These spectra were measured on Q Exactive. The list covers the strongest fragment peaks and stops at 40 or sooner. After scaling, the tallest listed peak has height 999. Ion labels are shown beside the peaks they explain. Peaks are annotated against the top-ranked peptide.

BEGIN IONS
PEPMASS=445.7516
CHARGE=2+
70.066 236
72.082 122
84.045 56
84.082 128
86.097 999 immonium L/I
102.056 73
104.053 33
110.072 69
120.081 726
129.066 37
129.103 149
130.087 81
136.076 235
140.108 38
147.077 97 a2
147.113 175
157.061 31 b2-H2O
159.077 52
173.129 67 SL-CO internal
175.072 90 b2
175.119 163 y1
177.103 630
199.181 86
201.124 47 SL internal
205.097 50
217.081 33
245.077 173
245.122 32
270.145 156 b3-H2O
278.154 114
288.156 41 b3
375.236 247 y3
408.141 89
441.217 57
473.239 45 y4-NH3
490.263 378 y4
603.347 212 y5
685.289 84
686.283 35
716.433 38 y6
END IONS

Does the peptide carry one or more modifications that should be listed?
Yes, it is modified: deamidation on N5.

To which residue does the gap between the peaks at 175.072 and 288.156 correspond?
A residue mass of 113.084, that of leucine or isoleucine (L/I), matches the observed gap of 113.084.

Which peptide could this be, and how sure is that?
1. SSLIN[+0.9840]SLR - 0.99

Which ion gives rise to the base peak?
For m/z 86.097, the assignment is immonium L/I: the immonium ion of leucine or isoleucine.

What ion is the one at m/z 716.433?
You are looking at y6 at m/z 716.433, which corresponds to the last 6 residues (LINSLR), charge 1+.

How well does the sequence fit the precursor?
+2.0 ppm, based on a calculated m/z of 445.7507.